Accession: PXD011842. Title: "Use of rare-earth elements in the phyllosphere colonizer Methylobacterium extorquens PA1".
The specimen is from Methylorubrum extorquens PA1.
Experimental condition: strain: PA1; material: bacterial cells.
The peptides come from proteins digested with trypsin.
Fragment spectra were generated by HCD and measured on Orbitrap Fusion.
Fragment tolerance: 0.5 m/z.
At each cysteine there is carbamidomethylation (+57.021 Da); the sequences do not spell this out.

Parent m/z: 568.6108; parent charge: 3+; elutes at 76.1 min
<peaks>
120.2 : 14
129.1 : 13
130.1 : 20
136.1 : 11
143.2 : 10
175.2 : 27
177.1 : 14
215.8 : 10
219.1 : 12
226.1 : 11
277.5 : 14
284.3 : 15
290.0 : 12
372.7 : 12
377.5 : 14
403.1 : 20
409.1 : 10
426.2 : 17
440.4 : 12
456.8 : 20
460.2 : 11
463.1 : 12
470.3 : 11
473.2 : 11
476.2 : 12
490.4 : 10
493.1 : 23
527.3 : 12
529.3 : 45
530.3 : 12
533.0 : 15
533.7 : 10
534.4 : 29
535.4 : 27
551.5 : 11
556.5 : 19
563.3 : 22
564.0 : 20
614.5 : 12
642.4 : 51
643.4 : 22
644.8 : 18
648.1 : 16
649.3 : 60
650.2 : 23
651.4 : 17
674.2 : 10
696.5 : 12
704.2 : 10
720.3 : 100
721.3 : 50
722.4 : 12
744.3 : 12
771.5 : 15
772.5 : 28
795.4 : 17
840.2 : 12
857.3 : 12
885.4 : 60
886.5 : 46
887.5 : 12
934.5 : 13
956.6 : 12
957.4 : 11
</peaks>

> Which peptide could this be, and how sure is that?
{"RGWEIENVADMLDR": "very high, 99%"}

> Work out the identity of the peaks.
129.1 a1, 175.2 y1, 290.0 y2, 403.1 y3, 529.3 b4, 530.3 b4 iso1, 534.4 y4, 642.4 b5, 643.4 b5 iso1, 649.3 y5, 650.2 y5 iso1, 720.3 y6, 721.3 y6 iso1, 771.5 b6, 885.4 b7